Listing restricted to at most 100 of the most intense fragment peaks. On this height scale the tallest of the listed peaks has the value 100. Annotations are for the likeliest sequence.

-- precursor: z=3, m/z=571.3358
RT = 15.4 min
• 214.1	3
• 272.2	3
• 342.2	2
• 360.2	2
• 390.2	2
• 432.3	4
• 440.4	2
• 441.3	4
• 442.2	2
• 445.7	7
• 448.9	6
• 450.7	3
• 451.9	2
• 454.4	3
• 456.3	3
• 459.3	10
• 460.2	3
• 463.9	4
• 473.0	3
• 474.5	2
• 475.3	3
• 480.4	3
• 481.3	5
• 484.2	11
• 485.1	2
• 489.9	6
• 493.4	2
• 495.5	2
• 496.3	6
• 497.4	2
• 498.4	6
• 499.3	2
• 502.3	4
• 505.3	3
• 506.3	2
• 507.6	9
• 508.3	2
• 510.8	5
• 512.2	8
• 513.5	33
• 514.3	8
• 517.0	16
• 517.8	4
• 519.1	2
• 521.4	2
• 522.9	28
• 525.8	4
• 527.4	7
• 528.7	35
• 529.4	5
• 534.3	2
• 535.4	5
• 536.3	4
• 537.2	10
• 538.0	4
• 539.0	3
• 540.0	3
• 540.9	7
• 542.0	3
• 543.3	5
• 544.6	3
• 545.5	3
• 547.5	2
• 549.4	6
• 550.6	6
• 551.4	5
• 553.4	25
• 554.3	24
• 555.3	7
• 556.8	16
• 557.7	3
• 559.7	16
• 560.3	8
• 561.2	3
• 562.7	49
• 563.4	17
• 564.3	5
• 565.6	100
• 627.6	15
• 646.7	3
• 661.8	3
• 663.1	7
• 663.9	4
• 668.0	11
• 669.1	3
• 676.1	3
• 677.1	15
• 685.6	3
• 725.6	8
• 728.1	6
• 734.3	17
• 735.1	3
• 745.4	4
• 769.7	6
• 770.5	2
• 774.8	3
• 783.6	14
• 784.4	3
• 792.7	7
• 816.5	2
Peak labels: 360.2 -> y3 | 459.3 -> y4 | 460.2 -> y4 13C | 522.9 -> b15^3 | 537.2 -> y11^2 | 565.6 -> prec-18^3 | 627.6 -> b12^2 | 668.0 -> b13-18^2 | 677.1 -> b13^2 | 734.3 -> b14^2 | 745.4 -> y7 | 783.6 -> b15^2 | 816.5 -> y8
Top hit: TRKRPGAEATGKVNVK (confidence 0.99)
Mods: none; Formula: C72H130N26O22; Monoisotopic mass: 1710.9853 Da; Mass error: +0.2 ppm; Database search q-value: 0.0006; Source protein: Ephrin type-B receptor 4 (EPHB4, P54760); Organism: Homo sapiens; Cleavage: one end was not made by the enzyme

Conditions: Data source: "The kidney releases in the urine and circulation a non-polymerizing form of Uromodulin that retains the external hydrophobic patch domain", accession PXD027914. The sample material stems from Homo sapiens. Experimental condition: method: Orbitrap Fusion Lumos, chymotrypsin digest, CID. Cleavage enzyme: chymotrypsin. The technique used to fragment the peptides was CID. Fragment masses are of low resolution, good to about 0.5 m/z.